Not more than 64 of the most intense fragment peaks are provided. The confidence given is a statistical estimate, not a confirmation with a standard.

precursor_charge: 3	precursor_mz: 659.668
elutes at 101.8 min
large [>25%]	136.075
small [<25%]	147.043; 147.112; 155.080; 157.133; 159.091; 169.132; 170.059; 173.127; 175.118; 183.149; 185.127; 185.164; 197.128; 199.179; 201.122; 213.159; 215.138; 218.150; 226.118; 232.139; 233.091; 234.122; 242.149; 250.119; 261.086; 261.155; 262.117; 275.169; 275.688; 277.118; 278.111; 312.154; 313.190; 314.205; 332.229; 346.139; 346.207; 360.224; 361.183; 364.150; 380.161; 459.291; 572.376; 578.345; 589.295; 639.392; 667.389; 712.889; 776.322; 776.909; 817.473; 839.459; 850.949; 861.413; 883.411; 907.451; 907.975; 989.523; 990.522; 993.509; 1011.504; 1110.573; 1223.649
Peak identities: 136.075 Imm-Y, 147.112 y1, 157.133 internal LA-CO, 185.127 internal LA, 185.164 internal LV-CO, 201.122 y2-NH3, 213.159 internal LV, 218.150 y2, 234.122 internal NF-CO, 242.149 internal LAG, 250.119 a2, 261.086 b2-NH3, 262.117 internal NF, 275.169 y3, 277.118 internal FE, 278.111 b2, 314.205 internal SLL, 346.139 internal FES-H2O, 346.207 y4, 364.150 internal FES, 459.291 y5, 572.376 y6, 776.909 y16++, 817.473 y9, 907.451 y18++, 1011.504 y11, 1110.573 y12, 1223.649 y13
Candidate sequences: {"YNFESLLVGDGTSILAGAK with a sodium ion in place of a proton (+21.982 Da) (unlocalised)": 0.90}
Organism: Nitrospira moscoviensis

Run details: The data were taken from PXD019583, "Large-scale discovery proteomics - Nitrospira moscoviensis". The sample was obtained from Nitrospira moscoviensis. Enzyme used for proteolysis: trypsin. The experiment used Q Exactive as its mass spectrometer.